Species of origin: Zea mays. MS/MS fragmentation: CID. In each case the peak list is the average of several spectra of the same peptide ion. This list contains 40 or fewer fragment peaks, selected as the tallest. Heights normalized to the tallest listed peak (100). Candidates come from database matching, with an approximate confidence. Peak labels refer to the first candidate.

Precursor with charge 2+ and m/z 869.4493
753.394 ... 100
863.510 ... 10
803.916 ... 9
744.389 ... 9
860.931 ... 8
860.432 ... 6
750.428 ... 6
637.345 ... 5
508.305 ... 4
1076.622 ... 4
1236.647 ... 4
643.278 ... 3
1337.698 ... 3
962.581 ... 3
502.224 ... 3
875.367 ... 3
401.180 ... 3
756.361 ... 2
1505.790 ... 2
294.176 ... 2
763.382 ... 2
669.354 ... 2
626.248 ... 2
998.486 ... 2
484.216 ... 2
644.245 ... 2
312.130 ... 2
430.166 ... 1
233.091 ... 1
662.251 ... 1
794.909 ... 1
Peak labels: 294.176 = y2, 508.305 = y4, 637.345 = y5, 750.428 = y6, 863.510 = y7, 962.581 = y8, 1076.622 = y9, 1236.647 = y10, 1337.698 = y11, 669.354 = y11^2, 1505.790 = y13, 753.394 = y13^2, 803.916 = y14^2, 233.091 = b2, 401.180 = b4, 502.224 = b5, 662.251 = b6, 875.367 = b8, 744.389 = y13-H2O^2, 794.909 = y14-H2O^2, 312.130 = b3-H2O, 484.216 = b5-H2O, 644.245 = b6-H2O, 860.432 = p-H2O^2, 860.931 = p-NH3^2, 430.166 = PATC[Carbamidomethyl] internal, 643.278 = PATC[Carbamidomethyl]NV internal
Matches:
- MTPATC[Carbamidomethyl]NVLLETLFK, very high, 99%
Theoretical neutral mass: 1736.8841 Da
Share of listed intensity explained: 96%
Residues whose order the peaks leave open: P3-A4, T12-L13, F14-K15